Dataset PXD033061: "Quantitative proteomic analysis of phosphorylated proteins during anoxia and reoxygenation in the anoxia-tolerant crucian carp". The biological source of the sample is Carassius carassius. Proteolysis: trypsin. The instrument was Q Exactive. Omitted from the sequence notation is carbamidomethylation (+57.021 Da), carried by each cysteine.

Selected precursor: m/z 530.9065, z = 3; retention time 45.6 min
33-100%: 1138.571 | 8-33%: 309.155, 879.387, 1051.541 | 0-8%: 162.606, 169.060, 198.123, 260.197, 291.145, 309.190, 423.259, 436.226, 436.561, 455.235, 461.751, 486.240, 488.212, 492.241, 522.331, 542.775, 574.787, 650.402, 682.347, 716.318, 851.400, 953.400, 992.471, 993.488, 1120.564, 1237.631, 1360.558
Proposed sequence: EGS(ph)VSERDEVYLK
Estimated probability: 95%
Modified residues: phosphorylation on S3 | Precursor mass error: +0.1 ppm | Intensity explained: 62% | Bonds covered: 7 of 12 | Observed mass: 1589.698 Da
Fragment assignments: y2 (260.197) | y3 (423.259) | y4 (522.331) | y7^2 (461.751) | y8 (1051.541) | y9 (1138.571) | y10 (1237.631) | y9-H2O (1120.564) | y12-H3PO4^2 (682.347) | b2-H2O (169.060) | internal SERD (488.212)